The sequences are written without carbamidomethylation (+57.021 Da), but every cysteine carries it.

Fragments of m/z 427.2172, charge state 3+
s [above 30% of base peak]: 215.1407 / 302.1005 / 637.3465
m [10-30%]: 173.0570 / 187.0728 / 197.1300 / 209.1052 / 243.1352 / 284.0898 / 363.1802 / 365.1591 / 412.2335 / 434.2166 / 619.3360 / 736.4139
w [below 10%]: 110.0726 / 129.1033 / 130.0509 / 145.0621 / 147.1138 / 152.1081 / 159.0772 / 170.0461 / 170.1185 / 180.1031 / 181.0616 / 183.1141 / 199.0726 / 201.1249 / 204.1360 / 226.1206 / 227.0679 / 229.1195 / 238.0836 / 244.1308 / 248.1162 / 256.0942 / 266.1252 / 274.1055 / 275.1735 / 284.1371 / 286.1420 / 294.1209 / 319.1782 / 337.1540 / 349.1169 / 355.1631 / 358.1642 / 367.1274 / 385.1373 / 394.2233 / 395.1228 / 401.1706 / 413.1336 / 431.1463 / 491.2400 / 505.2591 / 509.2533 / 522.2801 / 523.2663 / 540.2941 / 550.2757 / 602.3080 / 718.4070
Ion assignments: {"147.11": "y1 +K", "204.14": "y2 +G", "275.17": "y3 +A", "412.23": "y4 +H", "540.29": "y5 +Q", "637.35": "y6 +P", "319.18": "y6 2+", "736.41": "y7 +V", "243.14": "b2 +LE", "358.16": "b3 +D", "129.10": "y1-H2O", "394.22": "y4-H2O", "523.27": "y5-NH3", "215.14": "a2", "145.06": "internal DG-CO", "159.08": "internal GE-CO", "173.06": "internal DG", "187.07": "internal GE", "197.13": "internal VP", "201.12": "internal EV-CO", "209.11": "internal HA", "226.12": "internal PQ", "229.12": "internal EV", "266.13": "internal QH", "284.09": "internal EDG-H2O", "286.14": "internal GEV", "302.10": "internal EDG", "363.18": "internal PQH", "401.17": "internal DGEV", "431.15": "internal EDGE", "434.22": "internal PQHA", "491.24": "internal PQHAG", "110.07": "immonium H"}
Ranked matches:
#1 LEDGEVPQHAGK 99%
Formula: C54H86N16O20; Error: +7.3 ppm; Share of listed intensity explained: 76%; Precursor neutral mass: 1278.630 Da; Residues the ladder does not order: L1-E2, G4-E5

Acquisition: Sample organism: Homo sapiens. Fragmentation method: HCD.